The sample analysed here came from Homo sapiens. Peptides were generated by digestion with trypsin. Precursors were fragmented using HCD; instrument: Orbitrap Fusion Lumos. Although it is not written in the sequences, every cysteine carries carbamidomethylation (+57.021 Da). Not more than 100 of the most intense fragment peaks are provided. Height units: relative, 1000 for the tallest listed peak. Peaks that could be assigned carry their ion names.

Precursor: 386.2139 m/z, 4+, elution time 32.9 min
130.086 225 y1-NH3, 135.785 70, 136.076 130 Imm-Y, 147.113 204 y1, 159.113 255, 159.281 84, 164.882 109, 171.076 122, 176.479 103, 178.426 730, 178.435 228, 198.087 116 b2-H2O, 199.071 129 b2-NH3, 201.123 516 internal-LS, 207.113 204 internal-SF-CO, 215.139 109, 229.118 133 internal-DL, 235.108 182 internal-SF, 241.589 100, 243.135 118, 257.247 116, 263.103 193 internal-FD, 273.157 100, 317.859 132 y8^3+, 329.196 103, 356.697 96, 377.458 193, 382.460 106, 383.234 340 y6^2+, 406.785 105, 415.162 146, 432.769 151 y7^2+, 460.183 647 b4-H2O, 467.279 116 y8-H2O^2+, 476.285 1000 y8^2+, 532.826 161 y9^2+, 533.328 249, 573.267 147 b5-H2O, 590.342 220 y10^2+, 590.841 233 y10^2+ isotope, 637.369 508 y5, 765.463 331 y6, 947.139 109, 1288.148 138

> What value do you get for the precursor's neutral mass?
With 1.00728 as the proton mass, (m/z − 1.00728) × 4 = 1540.826 Da.

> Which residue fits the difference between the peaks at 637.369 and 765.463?
Delta = 128.094; match: lysine (K) (residue mass 128.095).

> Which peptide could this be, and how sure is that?
QSFDLSVKAQYKK
Assignment confidence: 0.99

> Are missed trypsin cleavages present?
2 left uncut: after K8 and K12.

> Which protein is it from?
Apolipoprotein B-100 (APOB, P04114), residues 3167 to 3179.